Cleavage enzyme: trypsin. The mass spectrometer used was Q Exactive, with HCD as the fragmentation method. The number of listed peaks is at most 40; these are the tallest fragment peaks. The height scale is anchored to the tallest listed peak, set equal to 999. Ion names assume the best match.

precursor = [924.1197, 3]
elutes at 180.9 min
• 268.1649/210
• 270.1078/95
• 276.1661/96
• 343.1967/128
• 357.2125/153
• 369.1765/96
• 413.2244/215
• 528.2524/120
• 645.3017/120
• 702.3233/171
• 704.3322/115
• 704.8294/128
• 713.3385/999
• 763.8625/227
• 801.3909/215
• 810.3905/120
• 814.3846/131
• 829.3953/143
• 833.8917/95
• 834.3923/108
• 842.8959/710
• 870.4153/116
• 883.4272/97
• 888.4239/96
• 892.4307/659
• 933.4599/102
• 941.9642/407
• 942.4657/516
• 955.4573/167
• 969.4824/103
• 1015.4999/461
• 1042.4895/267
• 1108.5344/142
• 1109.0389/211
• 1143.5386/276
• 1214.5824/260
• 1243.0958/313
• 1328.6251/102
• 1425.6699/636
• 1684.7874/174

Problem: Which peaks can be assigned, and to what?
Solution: [(276.1661, "y2"), (413.2244, "y3"), (528.2524, "y4"), (955.4573, "y8"), (1042.4895, "y9"), (1143.5386, "y10"), (1328.6251, "y12"), (1425.6699, "y13"), (713.3385, "y13^2+"), (763.8625, "y14^2+"), (814.3846, "y15^2+"), (1684.7874, "y16"), (842.8959, "y16^2+"), (892.4307, "y17^2+"), (941.9642, "y18^2+"), (1015.4999, "y19^2+"), (1108.5344, "y20^2+"), (1214.5824, "y22^2+"), (1243.0958, "y23^2+"), (343.1967, "b4"), (888.4239, "b8"), (704.3322, "y13-H2O^2+"), (704.8294, "y13-NH3^2+"), (833.8917, "y16-H2O^2+"), (883.4272, "y17-H2O^2+"), (933.4599, "y18-NH3^2+"), (268.1649, "b3-H2O"), (870.4153, "b8-H2O"), (969.4824, "b9-H2O"), (270.1078, "int. GPD"), (357.2125, "int. VVGT"), (369.1765, "int. VGPD"), (645.3017, "int. PDWFV"), (834.3923, "y16-H2O^2+ isotope"), (942.4657, "y18^2+ isotope"), (1109.0389, "y20^2+ isotope")]

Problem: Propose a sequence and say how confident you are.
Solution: VSVGPDWFVVGTTPGQTSGQELDHTR
How sure: near certain

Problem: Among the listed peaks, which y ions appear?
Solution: y2, y3, y4, y8, y9, y10, y12, y13, y14, y15, y16, y17, y18, y19, y20, y22 and y23.

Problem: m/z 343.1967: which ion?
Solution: The ion b4 accounts for m/z 343.1967: the first 4 residues (VSVG), charge 1+.

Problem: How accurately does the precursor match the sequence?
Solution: The theoretical m/z is 924.1192, which gives an error of +0.5 ppm.